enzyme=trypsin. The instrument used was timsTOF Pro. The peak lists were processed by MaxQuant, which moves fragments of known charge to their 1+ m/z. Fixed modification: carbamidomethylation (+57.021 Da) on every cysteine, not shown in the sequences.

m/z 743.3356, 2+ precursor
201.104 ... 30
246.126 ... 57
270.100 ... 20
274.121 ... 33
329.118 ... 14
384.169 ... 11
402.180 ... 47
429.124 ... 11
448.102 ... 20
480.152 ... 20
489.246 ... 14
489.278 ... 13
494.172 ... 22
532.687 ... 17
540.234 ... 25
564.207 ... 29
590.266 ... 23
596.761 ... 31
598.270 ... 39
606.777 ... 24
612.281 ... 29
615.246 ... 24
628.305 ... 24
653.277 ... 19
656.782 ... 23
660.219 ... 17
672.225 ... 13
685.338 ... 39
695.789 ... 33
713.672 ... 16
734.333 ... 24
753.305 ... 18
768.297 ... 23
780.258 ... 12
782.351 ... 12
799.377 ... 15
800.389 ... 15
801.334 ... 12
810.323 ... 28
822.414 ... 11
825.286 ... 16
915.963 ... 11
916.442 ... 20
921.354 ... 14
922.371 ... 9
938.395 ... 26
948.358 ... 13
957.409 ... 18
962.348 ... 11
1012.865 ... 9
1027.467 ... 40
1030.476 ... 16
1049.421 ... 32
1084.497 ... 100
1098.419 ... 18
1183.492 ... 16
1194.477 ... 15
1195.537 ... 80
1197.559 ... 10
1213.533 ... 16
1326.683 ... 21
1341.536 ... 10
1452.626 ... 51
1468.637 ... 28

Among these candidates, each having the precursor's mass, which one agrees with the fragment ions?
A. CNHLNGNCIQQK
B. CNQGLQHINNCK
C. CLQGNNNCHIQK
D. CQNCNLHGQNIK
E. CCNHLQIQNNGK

It's C: CLQGNNNCHIQK. Ion types: b and y; matched: 1 for A, 1 for B, 9 for C, 1 for D and 0 for E.

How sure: almost certain, 99%
Fragment ions: 685.34 = y5, 799.38 = y6, 1027.47 = y8, 1084.50 = y9, 606.78 = y10 2+, 274.12 = b2, 402.18 = b3, 801.33 = b7, 1098.42 = b9, 782.35 = y6-NH3, 1195.54 = y10-NH3, 598.27 = y10-NH3 2+, 384.17 = b3-H2O, 1194.48 = b10-NH3, 246.13 = a2, 734.33 = precursor-H2O 2+